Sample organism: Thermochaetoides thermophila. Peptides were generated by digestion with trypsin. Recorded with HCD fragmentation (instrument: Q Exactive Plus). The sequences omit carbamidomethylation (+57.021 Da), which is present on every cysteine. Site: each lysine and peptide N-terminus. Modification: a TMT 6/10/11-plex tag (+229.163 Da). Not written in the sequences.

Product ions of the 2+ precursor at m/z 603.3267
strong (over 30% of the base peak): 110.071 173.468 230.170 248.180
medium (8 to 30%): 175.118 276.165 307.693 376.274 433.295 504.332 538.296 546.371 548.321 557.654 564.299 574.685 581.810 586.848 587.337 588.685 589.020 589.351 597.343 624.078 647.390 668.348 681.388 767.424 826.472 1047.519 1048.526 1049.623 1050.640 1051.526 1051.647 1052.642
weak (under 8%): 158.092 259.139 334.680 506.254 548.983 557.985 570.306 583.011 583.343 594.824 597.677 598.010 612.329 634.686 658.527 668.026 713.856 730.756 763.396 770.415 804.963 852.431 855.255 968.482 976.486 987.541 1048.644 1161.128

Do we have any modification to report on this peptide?
Modifications to report: none.

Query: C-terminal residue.
Arginine [R].

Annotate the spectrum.
110.071 -> Imm-H | 158.092 -> y1-NH3 | 175.118 -> y1 | 230.170 -> tag ion | 259.139 -> y2-NH3 | 276.165 -> y2 | 334.680 -> b4^2 | 538.296 -> y4 | 668.348 -> b4 | 767.424 -> b5

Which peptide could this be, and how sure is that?
#1 TAHEVYTR - strong, 95%

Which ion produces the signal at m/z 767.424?
m/z 767.424 represents b5, namely the first 5 residues (TAHEV), charge 1+.

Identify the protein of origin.
Aminopeptidase-like protein (CTHT_0067260, G0SGR2, Chaetomium thermophilum), residues 213 to 220.

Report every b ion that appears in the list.
b4 and b5.

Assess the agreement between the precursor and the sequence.
Theoretical m/z 603.3274; mass error -1.2 ppm.